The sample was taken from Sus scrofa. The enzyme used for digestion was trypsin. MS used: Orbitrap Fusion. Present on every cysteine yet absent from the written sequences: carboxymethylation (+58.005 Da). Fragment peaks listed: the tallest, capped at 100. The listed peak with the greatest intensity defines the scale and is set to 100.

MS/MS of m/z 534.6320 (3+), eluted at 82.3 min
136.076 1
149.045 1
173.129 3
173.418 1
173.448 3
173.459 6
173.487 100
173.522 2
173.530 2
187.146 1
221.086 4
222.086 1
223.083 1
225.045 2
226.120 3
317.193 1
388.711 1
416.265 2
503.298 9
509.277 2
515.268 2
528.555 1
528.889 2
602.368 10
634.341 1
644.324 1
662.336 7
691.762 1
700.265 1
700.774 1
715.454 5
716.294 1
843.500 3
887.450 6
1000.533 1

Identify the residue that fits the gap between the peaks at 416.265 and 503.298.
The match is serine (S): gap 87.033, residue mass 87.032.

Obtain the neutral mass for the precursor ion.
Using (m/z − 1.00728) × 3, the mass is 1600.874 Da.

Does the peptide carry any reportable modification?
None to report.

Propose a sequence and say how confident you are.
HTLYFPQIVSVAAR
Conf.: confident, 99%

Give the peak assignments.
136.076 immonium Y, 317.193 y3, 416.265 y4, 503.298 y5, 515.268 b4, 602.368 y6, 634.341 a5, 644.324 b5-18, 662.336 b5, 715.454 y7, 887.450 b7, 1000.533 b8

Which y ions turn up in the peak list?
y3, y4, y5, y6 and y7.

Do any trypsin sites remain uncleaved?
No.

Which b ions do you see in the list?
b4, b5, b7 and b8.

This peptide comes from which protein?
Isochorismatase domain containing 2 (ISOC2, A0A5G2QW66), residues 29 to 42.